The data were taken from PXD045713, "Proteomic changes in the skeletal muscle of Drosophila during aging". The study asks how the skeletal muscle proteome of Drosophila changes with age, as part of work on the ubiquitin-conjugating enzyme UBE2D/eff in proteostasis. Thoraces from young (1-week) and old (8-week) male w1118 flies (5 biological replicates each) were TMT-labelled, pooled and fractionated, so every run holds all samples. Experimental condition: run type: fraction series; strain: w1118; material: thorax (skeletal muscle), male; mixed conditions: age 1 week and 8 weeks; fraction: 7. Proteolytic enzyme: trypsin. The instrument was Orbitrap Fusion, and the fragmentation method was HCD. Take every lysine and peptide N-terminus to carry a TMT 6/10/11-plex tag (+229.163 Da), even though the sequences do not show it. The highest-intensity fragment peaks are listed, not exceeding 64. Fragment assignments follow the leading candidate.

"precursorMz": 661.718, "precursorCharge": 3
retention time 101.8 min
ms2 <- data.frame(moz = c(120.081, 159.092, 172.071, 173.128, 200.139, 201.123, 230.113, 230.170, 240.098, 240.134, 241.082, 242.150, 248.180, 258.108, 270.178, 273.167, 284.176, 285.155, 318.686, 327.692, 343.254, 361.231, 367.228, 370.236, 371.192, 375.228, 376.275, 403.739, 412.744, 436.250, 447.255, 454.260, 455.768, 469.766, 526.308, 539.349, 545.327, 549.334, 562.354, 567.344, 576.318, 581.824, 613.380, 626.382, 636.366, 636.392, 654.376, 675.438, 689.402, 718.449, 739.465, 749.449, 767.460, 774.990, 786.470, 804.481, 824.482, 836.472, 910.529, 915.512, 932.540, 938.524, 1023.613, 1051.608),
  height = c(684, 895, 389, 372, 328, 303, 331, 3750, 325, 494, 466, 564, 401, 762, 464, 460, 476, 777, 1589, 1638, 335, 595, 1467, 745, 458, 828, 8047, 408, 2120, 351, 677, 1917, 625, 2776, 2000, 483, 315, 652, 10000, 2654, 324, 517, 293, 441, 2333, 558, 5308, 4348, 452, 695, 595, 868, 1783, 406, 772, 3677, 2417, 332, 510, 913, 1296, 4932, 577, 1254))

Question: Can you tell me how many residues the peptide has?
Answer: It contains 13 residues.

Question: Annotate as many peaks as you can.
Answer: y1 +K (376.275), y2 +W (562.354), y3 +L (675.438), y4 +E (804.481), y5 +Q (932.540), b1 +H (367.228), b2 +S (454.260), b3 +L (567.344), b3^2+ (284.176), b4 +S (654.376), b4^2+ (327.692), b5 +I (767.460), b6 +G (824.482), b6^2+ (412.744), b7 +N (938.524), b7^2+ (469.766), b8 +L (1051.608), b8^2+ (526.308), y2-NH3 (545.327), y2-NH3^2+ (273.167), y4-H2O (786.470), y5-NH3 (915.512), b2-H2O (436.250), b3-H2O (549.334), b4-H2O (636.366), b4-H2O^2+ (318.686), b5-H2O (749.449), b5-H2O^2+ (375.228), b6-H2O^2+ (403.739), b9-NH3^2+ (581.824), a3 (539.349), a4 (626.382), a5 (739.465), a7 (910.529), a8 (1023.613), int. GN (172.071), int. SL-CO (173.128), int. SL (201.123), int. QE-CO (230.113), int. QE-H2O (240.098), int. LQ (242.150), int. QE (258.108), int. IGN (285.155), int. LQE (371.192), imm W (159.092), intact tag (230.170)

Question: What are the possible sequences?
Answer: HSLSIGNLQELWK (prob. 0.99)

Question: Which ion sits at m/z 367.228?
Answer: The ion b1 accounts for m/z 367.228: the first residue (H), charge 1+.

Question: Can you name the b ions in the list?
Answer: b1, b2, b3, b4, b5, b6, b7 and b8.

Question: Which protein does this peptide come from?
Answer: RE40670p (Q5U190), residues 47 to 59 (not unique: other genes encoding it, 2).